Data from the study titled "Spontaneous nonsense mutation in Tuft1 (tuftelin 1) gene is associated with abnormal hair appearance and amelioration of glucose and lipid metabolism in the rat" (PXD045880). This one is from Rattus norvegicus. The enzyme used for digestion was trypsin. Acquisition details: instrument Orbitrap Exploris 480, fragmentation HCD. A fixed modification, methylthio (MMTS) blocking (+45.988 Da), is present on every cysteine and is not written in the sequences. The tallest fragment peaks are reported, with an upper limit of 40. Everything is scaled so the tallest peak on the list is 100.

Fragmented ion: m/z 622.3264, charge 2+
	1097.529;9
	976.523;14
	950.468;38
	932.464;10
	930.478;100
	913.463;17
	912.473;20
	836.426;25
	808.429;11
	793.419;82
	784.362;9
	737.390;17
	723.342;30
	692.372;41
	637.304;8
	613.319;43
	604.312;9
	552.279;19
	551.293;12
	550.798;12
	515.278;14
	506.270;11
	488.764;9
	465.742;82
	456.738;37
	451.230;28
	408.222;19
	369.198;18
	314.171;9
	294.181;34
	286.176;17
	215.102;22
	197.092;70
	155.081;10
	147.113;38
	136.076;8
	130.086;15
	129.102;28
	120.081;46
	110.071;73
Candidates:
1) [+42.0106]-TAVHTGNINFK | firm, 99%
Mods: acetylation on the N-terminus | Mass error: +2.1 ppm | Matched intensity: 88% | Backbone bonds with an ion: 9 of 10
Fragment matches:
| m/z | ion |
|---|---|
| 930.48 | y8 |
| 465.74 | y8^2+ |
| 793.42 | y7 |
| 110.07 | imm H |
| 197.09 | b2-H2O |
| 120.08 | imm F |
| 613.32 | p-H2O^2+ |
| 692.37 | y6 |
| 147.11 | y1 |
| 950.47 | b9 |
| 456.74 | y8-H2O^2+ |
| 294.18 | y2 |
| 723.34 | b7 |
| 451.23 | b4 |
| 129.10 | y1-H2O |
| 836.43 | b8 |
| 215.10 | b2 |
| 912.47 | y8-H2O |
| 552.28 | b5 |
| 408.22 | y3 |
| 286.18 | a3 |
| 130.09 | y1-NH3 |
| 515.28 | y9^2+ |
| 550.80 | y10^2+ |
| 506.27 | y9-H2O^2+ |
| 808.43 | a8 |
| 932.46 | b9-H2O |
| 314.17 | b3 |
| 1097.53 | b10 |